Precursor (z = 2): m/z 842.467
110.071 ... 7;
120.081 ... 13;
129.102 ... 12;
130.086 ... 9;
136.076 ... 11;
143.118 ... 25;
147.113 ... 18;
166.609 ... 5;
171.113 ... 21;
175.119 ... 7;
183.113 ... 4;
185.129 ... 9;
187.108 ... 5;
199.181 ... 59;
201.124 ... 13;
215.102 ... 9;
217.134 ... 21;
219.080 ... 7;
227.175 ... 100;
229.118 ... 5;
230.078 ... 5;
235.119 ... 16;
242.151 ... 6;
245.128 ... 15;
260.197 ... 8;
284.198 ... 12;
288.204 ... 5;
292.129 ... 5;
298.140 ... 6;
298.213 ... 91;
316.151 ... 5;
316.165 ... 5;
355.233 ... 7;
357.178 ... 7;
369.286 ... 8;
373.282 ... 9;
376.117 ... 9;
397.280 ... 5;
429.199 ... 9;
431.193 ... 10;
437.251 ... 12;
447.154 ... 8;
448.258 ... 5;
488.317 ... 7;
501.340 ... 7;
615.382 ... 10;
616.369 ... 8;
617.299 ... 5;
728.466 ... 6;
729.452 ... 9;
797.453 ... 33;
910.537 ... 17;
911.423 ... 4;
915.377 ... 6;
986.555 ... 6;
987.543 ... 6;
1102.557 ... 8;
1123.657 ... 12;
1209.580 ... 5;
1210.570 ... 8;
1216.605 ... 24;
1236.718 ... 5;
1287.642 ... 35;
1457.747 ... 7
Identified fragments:
- y1 +K, 147.113
- y2 +L, 260.197
- y3 +L, 373.282
- y4 +Q, 501.340
- y5 +N[Deamidated], 616.369
- y6 +L, 729.452
- y8 +EE, 987.543
- y9 +D, 1102.557
- y10 +N, 1216.605
- y11 +A, 1287.642
- y13 +AV, 1457.747
- b2 +LL, 227.175
- b3 +A, 298.213
- b4 +V, 397.280
- y1-18, 129.102
- y1-17, 130.086
- a2, 199.181
- a4, 369.286
- AV-28 internal, 143.118
- AV internal, 171.113
- LA internal, 185.129
- LN[Deamidated]-28 internal, 201.124
- LN[Deamidated] internal, 229.118
- ND internal, 230.078
- QL internal, 242.151
- LAV internal, 284.198
- QLL internal, 355.233
- LN[Deamidated]Q internal, 357.178
Possible sequences:
1. LLAVANDEELN[Deamidated]QLLK, 80%
2. LLAVAN[Deamidated]DEELNQLLK, 15%
Localization is not certain.
Measured neutral mass: 1682.919 Da

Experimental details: Sample origin: Homo sapiens. Sample details: clinical group: histologically normal; time: adult; material: lung; extract: basic reversed-phase peptide fractionation; method: basic reversed-phase fractionation, LTQ Orbitrap Velos; fraction: 18. Fragmentation | HCD.